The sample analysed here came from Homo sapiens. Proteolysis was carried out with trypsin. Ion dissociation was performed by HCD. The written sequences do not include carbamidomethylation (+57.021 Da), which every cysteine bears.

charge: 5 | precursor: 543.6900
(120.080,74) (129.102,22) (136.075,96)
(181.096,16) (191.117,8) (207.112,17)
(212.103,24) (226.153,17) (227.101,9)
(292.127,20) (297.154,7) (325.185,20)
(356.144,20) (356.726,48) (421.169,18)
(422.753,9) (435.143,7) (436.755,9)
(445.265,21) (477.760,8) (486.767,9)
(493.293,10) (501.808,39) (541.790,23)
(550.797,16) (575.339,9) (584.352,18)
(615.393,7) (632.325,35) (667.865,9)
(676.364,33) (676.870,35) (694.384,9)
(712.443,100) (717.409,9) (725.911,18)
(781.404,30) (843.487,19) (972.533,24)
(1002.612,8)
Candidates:
  KPKPNPNLLFSDVYQEMPAQLRK picked at isotope +1 (highly likely, 85%)
  KPKPNPNLLFSDVYQ[Deamidated]EMPAQLRK (less likely, 5%)
Either deamidation, or the instrument picked a heavier isotope.
Modified residues: none
Monoisotopic mass: 2712.4421 Da
Share of listed intensity explained: 84%
Taxon: Homo sapiens
Precursor neutral mass: 2713.414 Da (M+1 peak)
Annotation (best match): y(5) 615.393 | y(6) 712.443 | y(6)²⁺ 356.726 | y(7) 843.487 | y(8) 972.533 | y(8)²⁺ 486.767 | y(9)²⁺ 550.797 | y(10)²⁺ 632.325 | b(2) 226.153 | b(8)²⁺ 445.265 | b(9) 1002.612 | b(9)²⁺ 501.808 | b(10)²⁺ 575.339 | b(12)²⁺ 676.364 | b(13)²⁺ 725.911 | y(1)-H2O 129.102 | y(8)-H2O²⁺ 477.760 | y(9)-H2O²⁺ 541.790 | b(8)-NH3²⁺ 436.755 | b(9)-NH3²⁺ 493.293 | b(12)-NH3²⁺ 667.865 | PN internal 212.103 | YQ internal 292.127 | PAQ internal 297.154 | PNL internal 325.185 | YQE internal 421.169 | imm(F) 120.080 | imm(Y) 136.075 | b(12)²⁺+i 676.870